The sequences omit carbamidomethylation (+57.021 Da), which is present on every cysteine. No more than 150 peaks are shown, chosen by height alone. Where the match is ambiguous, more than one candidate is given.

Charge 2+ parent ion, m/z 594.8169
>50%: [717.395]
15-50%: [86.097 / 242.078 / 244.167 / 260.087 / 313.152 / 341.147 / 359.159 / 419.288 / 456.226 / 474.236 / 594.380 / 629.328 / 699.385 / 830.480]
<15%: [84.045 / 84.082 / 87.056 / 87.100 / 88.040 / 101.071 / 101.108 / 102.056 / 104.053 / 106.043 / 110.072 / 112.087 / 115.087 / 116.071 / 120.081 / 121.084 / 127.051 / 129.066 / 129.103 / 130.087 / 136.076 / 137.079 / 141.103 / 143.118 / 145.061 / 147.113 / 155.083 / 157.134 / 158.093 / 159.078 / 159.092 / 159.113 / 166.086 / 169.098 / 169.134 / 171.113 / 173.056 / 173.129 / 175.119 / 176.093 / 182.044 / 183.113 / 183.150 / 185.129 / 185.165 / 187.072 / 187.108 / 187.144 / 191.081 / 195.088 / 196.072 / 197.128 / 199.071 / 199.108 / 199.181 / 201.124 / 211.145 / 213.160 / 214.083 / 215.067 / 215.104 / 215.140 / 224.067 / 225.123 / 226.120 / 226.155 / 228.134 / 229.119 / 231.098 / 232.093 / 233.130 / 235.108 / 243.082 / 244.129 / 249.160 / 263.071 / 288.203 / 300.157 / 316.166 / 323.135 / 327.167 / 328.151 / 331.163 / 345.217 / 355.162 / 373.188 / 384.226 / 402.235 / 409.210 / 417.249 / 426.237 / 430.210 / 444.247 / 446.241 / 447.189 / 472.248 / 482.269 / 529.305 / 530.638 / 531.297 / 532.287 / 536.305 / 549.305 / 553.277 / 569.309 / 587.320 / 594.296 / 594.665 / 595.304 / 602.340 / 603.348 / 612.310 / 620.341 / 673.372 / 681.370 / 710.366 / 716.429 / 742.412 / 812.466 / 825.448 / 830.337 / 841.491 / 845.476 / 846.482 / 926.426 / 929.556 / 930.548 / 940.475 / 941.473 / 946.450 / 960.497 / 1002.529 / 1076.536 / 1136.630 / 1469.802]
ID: DGSVIPAFGTPK
How sure: 0.99
Modifications: none; Bonds covered: 10 of 11; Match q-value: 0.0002; Species: Streptomyces rimosus; Order not fixed by the main ion series: D1-G2
Annotated peaks: 147.11 [y1], 244.17 [y2], 345.22 [y3], 402.24 [y4], 549.31 [y5], 620.34 [y6], 717.40 [y7], 830.48 [y8], 929.56 [y9], 173.06 [b2], 260.09 [b3], 359.16 [b4], 472.25 [b5], 129.10 [y1-H2O], 130.09 [y1-NH3], 226.16 [y2-H2O], 384.23 [y4-H2O], 531.30 [y5-H2O], 699.39 [y7-H2O], 812.47 [y8-H2O], 242.08 [b3-H2O], 341.15 [b4-H2O], 88.04 [a1], 145.06 [a2], 232.09 [a3], 331.16 [a4], 444.25 [a5], 141.10 [int. PA-CO], 159.08 [int. GT], 159.11 [int. SV-CO], 169.10 [int. PA], 171.11 [int. TP-CO], 183.15 [int. IP-CO], 185.17 [int. VI-CO], 187.11 [int. SV], 199.11 [int. TP], 211.15 [int. IP], 213.16 [int. VI], 226.12 [int. GSV-H2O], 244.13 [int. GSV], 316.17 [int. PAF], 373.19 [int. PAFG], 474.24 [int. PAFGT], 84.08 [Imm-K-NH3], 86.10 [Imm-L/I], 101.11 [Imm-K], 120.08 [Imm-F], 87.10 [Imm-L/I isotope], 121.08 [Imm-F isotope], 243.08 [b3-H2O isotope]

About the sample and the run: The sample was taken from Streptomyces rimosus subsp. rimosus. Conditions of this sample: material: cells. Cleavage enzyme: trypsin. Which instrument? Q Exactive HF. Where isotope peaks gave a fragment's charge, it was converted to its singly charged m/z.